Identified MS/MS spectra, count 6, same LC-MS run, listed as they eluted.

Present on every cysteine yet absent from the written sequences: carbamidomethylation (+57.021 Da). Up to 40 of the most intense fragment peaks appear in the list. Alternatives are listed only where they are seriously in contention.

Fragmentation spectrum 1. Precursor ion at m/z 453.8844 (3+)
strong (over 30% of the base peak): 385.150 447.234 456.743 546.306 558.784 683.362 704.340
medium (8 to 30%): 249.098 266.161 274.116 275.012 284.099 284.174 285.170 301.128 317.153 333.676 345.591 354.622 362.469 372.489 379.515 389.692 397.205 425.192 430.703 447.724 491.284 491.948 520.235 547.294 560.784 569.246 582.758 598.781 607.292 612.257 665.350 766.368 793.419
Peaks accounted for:
- y2 +HK, 284.17
- y3 +Y, 447.23
- y4 +V, 546.31
- y5 +H, 683.36
- y7^2+ +TQ, 456.74
- y9^2+ +GF, 558.78
- y2-18, 266.16
- y5-17^2+, 333.68
- y7-18^2+, 447.72
- y10-17^2+, 607.29
Rank 1: ENGFTQHVYHK (confident)

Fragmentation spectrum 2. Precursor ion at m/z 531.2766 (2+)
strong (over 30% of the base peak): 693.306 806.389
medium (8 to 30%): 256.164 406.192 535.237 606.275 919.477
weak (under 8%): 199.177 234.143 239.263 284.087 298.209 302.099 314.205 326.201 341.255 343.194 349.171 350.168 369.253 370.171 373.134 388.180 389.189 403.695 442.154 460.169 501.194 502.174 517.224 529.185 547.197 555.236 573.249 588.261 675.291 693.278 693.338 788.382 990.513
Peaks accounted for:
- y2 +SK, 234.14
- y3 +D, 349.17
- y4 +G, 406.19
- y5 +E, 535.24
- y6 +A, 606.28
- y7 +S, 693.31
- y8 +I, 806.39
- y8^2+, 403.70
- y9 +I, 919.48
- y10 +A, 990.51
- b3 +AAI, 256.16
- b4 +I, 369.25
- y4-18, 388.18
- y5-18, 517.22
- y6-18, 588.26
- y7-18, 675.29
- y8-18, 788.38
- a4, 341.26
- int. EGD-18, 284.09
- int. EGD, 302.10
- int. IIS, 314.21
- int. AEGD, 373.13
Rank 1: AAIISAEGDSK (confident)

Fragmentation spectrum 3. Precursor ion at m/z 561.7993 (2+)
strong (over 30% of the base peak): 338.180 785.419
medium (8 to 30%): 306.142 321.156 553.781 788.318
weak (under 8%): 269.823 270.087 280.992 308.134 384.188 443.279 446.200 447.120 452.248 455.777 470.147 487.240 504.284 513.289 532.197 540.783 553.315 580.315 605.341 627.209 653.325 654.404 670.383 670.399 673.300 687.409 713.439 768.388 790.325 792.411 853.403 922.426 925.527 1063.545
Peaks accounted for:
- y2 +YR, 338.18
- y5 +LSD, 653.33
- y7 +AE, 853.40
- b6, 670.38
- b7 +D, 785.42
- y2-17, 321.16
- b7-17, 768.39
Rank 1: RLAELSDYR (confident)

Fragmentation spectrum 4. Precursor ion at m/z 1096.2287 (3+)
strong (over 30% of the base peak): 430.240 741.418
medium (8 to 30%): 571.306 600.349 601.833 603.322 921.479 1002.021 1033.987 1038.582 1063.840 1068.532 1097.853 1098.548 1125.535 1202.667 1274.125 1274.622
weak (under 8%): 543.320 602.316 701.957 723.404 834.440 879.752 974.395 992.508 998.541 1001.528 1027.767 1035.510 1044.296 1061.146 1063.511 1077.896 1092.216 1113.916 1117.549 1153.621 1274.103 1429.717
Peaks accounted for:
- y4, 430.24
- y5 +I, 543.32
- y6 +G, 600.35
- y8 +FS, 834.44
- y9 +S, 921.48
- y10 +A, 992.51
- y12 +PL, 1202.67
- y12^2+, 601.83
- b6, 571.31
- b8 +GL, 741.42
- b11 +PSI, 1038.58
- b12 +D, 1153.62
- y15-18, 1429.72
- b8-18, 723.40
Rank 1: VSTSPVGLPSIDPSGSSPSSSSAPLASFSGIPGTR (fairly confident)

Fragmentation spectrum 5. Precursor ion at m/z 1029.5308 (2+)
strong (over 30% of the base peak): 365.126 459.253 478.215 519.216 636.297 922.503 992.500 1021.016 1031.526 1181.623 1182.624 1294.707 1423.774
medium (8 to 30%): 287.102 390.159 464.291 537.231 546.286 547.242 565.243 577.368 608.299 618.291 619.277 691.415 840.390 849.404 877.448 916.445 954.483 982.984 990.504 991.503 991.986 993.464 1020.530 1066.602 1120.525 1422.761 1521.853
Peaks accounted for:
- y4, 464.29
- y5 +L, 577.37
- y6 +N, 691.42
- y9 +LDF, 1066.60
- y10 +D, 1181.62
- y11 +L, 1294.71
- y12 +Q, 1422.76
- y13 +V, 1521.85
- b4, 390.16
- b5 +F, 537.23
- b6 +V, 636.30
- b8 +QL, 877.45
- b5-18, 519.22
- b6-18, 618.29
- b6-17, 619.28
- p-18^2+, 1020.53
- p-17^2+, 1021.02
- y10 M+1, 1182.62
Rank 1: SSQSFVQLDLDFNLGFLK (confident)

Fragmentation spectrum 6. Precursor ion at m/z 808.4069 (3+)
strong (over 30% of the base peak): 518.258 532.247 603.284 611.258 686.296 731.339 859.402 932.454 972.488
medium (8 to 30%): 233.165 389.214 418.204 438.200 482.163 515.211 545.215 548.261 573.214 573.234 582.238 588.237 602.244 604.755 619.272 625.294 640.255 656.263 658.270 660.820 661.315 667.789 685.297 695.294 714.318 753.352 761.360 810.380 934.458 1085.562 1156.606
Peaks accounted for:
- y3 +ENR, 418.20
- y4 +N, 532.25
- y5 +A, 603.28
- y6 +Q, 731.34
- y7 +Q, 859.40
- y8 +L, 972.49
- y9 +L, 1085.56
- y10 +A, 1156.61
- b3 +FLQ, 389.21
- b4 +E, 518.26
- b7 +WEV, 932.45
- y4-17, 515.21
- y6-17, 714.32
- a2, 233.17
Rank 1: FLQEWEVYATALLQQANENR (confident)

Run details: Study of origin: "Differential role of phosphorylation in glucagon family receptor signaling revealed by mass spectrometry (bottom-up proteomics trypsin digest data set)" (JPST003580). Taxon: Homo sapiens. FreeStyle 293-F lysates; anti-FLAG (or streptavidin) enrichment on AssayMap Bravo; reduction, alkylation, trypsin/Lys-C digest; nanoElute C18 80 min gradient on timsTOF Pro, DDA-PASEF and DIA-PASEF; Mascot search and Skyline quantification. Sample details: strain: FreeStyle 293-F; material: cells; treatment: biotinylated GCGR agonist; dose: 1 µM; time: 10 min. Protease: trypsin.